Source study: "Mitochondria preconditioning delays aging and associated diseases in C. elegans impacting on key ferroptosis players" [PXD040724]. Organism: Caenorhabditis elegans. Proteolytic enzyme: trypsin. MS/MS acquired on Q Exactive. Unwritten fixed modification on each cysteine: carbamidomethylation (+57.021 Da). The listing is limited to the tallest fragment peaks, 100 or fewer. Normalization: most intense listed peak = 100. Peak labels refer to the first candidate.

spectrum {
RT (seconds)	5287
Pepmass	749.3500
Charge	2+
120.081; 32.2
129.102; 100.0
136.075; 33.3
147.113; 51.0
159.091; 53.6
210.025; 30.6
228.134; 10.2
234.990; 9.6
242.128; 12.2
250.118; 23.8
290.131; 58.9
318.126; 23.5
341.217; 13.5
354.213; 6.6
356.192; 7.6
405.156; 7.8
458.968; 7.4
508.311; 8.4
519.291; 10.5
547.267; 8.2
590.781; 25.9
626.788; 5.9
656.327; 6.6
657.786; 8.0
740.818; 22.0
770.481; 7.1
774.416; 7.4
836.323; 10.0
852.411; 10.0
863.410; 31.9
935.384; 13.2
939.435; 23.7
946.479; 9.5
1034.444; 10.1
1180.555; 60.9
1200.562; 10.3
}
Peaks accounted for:
y1: 147.113
y4: 508.311
y6: 774.416
y8: 946.479
y9(2+): 547.267
y10: 1180.555
y10(2+): 590.781
b2: 318.126
b3: 405.156
y1-18: 129.102
a2: 290.131
prec-17(2+): 740.818
immonium F: 120.081
immonium Y: 136.075
immonium W: 159.091
Possible sequences:
- WMSFGDHEYVVK (prob. 99%)
Elemental formula: C70H96N16O19S
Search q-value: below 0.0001
Source protein: Succinate--CoA ligase [GDP-forming] subunit beta, mitochondrial (sucg-1, P53589)
Precursor neutral mass: 1496.685 Da
Stretches of unproven order: W1-M2, G5-D6, H7-E8, Y9-V11